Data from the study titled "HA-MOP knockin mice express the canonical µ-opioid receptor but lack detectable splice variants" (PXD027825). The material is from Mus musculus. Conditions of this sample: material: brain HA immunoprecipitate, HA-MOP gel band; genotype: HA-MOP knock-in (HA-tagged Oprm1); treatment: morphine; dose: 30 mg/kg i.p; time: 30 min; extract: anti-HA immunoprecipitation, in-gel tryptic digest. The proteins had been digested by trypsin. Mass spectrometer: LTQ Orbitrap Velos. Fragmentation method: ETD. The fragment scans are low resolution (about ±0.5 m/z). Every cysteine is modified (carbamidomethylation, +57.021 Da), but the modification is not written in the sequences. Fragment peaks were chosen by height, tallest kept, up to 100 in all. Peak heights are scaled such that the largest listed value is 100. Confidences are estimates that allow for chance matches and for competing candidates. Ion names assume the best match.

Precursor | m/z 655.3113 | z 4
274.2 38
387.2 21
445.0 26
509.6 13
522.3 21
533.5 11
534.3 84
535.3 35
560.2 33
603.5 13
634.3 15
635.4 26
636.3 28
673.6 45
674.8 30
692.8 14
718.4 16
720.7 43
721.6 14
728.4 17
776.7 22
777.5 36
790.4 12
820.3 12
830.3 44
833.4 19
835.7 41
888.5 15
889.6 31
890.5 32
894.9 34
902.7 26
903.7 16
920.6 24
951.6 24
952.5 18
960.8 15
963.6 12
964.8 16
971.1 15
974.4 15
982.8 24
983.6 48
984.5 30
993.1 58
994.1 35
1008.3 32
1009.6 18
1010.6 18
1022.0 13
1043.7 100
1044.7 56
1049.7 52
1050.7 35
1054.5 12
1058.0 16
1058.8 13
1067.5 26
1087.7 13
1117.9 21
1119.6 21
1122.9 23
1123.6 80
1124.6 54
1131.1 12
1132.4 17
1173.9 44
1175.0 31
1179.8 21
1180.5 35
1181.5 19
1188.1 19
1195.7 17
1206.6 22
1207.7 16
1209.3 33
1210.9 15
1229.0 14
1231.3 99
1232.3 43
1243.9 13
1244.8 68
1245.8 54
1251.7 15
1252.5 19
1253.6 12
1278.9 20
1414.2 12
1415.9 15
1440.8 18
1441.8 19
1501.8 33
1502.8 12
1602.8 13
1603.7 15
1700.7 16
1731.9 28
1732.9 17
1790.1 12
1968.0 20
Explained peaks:
mz,ion
274.2,z2
387.2,z3
534.3,z4
635.4,z5
888.5,z7
720.7,z12++
951.6,z16++
1049.7,z18++
522.3,c4
718.4,c6
833.4,c7
920.6,c8
1067.5,c9
1180.5,c10
1501.8,c13
1602.8,c14
1731.9,c15
993.1,c17++
1043.7,c18++
1173.9,c20++
1231.3,c21++
Peptide call: DLEM(ox)VPDSM(ox)LHPSTERPTFIDR
How sure: almost certain
Mods: oxidation on M4 and oxidation on M9; Calculated monoisotopic mass: 2617.2152 Da; Precursor mass error: +0.3 ppm; Protein match: Zinc finger protein Eos (Ikzf4, Q8C208); Location: 294-315; Taxon: Mus musculus; Precursor neutral mass: 2617.216 Da